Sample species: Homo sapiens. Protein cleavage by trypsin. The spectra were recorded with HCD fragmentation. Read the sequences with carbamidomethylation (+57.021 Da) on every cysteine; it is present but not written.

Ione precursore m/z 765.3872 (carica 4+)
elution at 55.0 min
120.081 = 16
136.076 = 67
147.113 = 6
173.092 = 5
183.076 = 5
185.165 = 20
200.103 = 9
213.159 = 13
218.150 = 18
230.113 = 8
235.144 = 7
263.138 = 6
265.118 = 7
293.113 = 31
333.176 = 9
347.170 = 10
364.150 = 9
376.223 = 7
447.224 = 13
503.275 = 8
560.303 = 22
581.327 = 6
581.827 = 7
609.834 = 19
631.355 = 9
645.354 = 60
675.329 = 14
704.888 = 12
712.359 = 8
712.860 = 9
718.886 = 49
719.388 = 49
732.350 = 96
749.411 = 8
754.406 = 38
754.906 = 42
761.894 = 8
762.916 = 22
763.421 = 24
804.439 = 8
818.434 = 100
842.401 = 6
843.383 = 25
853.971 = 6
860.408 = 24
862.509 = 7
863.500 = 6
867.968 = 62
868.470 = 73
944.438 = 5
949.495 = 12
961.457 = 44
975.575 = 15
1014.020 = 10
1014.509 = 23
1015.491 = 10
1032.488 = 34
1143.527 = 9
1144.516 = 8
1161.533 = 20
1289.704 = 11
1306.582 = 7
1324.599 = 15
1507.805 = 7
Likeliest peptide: LVYVHHLLGEGAFAQVYEATQGDLNDAK
Probability: 0.99
Chemical formula: C138H208N36O43
Calculated monoisotopic mass: 3057.5196 Da
Mass error: +0.0 ppm
Share of listed intensity explained: 88%
Bond coverage: 22 of 27
Protein: Mitotic checkpoint serine/threonine-protein kinase BUB1 (BUB1, O43683)
Protein positions: 786-813
Fragment matches:
120.081 immonium F
136.076 immonium Y
147.113 y1
173.092 AT internal
185.165 a2
200.103 AQ internal
213.159 b2
218.150 y2
230.113 TQ internal
235.144 VY-28 internal
263.138 VY internal
265.118 YE-28 internal
293.113 YE internal
333.176 y3
347.170 FAQ internal
364.150 YEA internal
376.223 b3
447.224 y4
503.275 b14^3+
560.303 y5
581.327 b10^2+
581.827 b10^2+ iso1
609.834 b11^2+
645.354 b12^2+
675.329 y6
718.886 b13^2+
719.388 b13^2+ iso1
732.350 y7
749.411 b6
754.406 b14^2+
754.906 b14^2+ iso1
818.434 b15^2+
842.401 y8-18
843.383 y8-17
860.408 y8
867.968 b16^2+
868.470 b16^2+ iso1
944.438 y9-17
949.495 b17^2+
961.457 y9
975.575 b8
1014.020 b18^2+
1032.488 y10
1143.527 y11-18
1144.516 y11-17
1161.533 y11
1289.704 b12
1306.582 y12-18
1324.599 y12
1507.805 b14